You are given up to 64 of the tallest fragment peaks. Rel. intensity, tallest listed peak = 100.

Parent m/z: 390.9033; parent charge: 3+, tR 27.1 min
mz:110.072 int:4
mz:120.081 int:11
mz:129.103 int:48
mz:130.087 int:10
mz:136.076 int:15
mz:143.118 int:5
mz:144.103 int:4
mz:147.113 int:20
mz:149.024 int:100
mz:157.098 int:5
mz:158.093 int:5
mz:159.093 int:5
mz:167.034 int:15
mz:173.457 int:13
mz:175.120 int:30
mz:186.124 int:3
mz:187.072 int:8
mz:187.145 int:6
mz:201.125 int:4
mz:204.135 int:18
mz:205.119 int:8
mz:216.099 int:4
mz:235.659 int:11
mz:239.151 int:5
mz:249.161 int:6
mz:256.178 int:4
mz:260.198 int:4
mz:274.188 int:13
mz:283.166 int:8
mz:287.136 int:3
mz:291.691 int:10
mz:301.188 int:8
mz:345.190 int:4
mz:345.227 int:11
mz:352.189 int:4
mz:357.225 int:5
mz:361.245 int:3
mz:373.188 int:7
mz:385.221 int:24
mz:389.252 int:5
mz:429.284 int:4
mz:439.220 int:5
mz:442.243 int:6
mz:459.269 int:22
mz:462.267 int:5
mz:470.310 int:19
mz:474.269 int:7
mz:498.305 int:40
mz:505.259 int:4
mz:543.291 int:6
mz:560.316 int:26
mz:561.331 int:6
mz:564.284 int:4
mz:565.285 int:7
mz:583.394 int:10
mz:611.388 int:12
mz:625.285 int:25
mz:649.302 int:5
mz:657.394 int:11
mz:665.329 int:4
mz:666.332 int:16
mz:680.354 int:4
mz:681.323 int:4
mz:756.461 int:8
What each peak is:
y1 175.12
y2 274.19
y3 345.23
y4 459.27
y5 560.32
b2 256.18
b3 385.22
b4 498.31
b5 611.39
y1-NH3 158.09
y4-NH3 442.24
y5-NH3 543.29
b2-NH3 239.15
b2-NH3 2+ 120.08
a3 357.23
a4 470.31
a5 583.39
int(TNA) 287.14
Best hit: VREIITNAVR
Confidence: 99%
Could also be: none
Modified residues: none | Elemental formula: C50H91N17O15 | Calculated mass: 1169.6881 Da | Precursor error: +0.0 ppm | Share of listed intensity explained: 34% | Protein match: Ribonucleoside-diphosphate reductase subunit M2 (Rrm2, P11157) | Taxon: Mus musculus | Precursor neutral mass: 1169.688 Da

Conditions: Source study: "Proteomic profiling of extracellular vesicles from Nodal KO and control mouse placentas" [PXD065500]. Species of origin: Mus musculus. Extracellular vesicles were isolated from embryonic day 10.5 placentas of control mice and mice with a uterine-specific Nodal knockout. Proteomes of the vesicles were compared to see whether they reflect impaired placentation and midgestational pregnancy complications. EVs from digested placenta isolated by size exclusion chromatography; proteins stacked in SDS-PAGE gel band, reduced, alkylated, trypsin digested; nanoLC EASY-Spray C18, 3 h gradient, Orbitrap Fusion, HCD. Peptides were generated by digestion with trypsin. Source instrument: Orbitrap Fusion.